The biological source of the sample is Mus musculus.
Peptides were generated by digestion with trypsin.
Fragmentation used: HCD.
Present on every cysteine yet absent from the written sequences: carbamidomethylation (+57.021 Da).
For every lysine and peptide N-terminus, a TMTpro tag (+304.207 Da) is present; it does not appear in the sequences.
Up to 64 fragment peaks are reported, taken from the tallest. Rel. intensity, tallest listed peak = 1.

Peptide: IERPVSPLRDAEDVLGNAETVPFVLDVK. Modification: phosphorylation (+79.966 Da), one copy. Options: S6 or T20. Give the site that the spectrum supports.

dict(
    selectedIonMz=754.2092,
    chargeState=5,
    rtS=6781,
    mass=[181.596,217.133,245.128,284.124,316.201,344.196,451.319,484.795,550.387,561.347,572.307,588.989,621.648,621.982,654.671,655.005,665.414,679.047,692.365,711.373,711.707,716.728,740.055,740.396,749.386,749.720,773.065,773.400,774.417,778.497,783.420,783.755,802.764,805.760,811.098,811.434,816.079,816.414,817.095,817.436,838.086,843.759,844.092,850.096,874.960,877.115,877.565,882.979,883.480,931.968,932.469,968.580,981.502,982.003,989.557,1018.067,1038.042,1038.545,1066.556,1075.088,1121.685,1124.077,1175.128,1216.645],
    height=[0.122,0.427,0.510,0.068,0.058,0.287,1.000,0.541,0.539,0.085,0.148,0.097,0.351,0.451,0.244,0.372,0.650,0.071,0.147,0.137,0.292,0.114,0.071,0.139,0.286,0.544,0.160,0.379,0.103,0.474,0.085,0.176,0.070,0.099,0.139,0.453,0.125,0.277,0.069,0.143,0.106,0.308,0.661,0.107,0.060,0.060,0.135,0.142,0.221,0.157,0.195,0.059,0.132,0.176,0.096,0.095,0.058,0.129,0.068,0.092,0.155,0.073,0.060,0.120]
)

S6 accounts for b_13+++ at 621.648, b_14+++ at 654.671 and b_17+++ at 749.386, which T20 cannot do. So it is S6: IERPVS[Phospho]PLRDAEDVLGNAETVPFVLDVK.

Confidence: very strong, 99%
Peak annotations:
451.319: y_1
550.387: y_2
665.414: y_3
778.497: y_4
877.565: y_5
1121.685: y_7
561.347: y_7++
1075.088: y_17++
1066.556: b_6
774.417: b_10++
931.968: b_13++
621.648: b_13+++
981.502: b_14++
654.671: b_14+++
1038.042: b_15++
692.365: b_15+++
711.373: b_16+++
749.386: b_17+++
773.065: b_18+++
816.079: b_19+++
968.580: b_6-H3PO4
484.795: b_6-H3PO4++
882.979: b_13-H3PO4++
217.133: int. PF-CO
245.128: int. PF
344.196: int. VPF
572.307: int. PFVLD
621.982: b_13+++ M+1
655.005: b_14+++ M+1
711.707: b_16+++ M+1
749.720: b_17+++ M+1
773.400: b_18+++ M+1
816.414: b_19+++ M+1
883.480: b_13-H3PO4++ M+1
932.469: b_13++ M+1
982.003: b_14++ M+1
1038.545: b_15++ M+1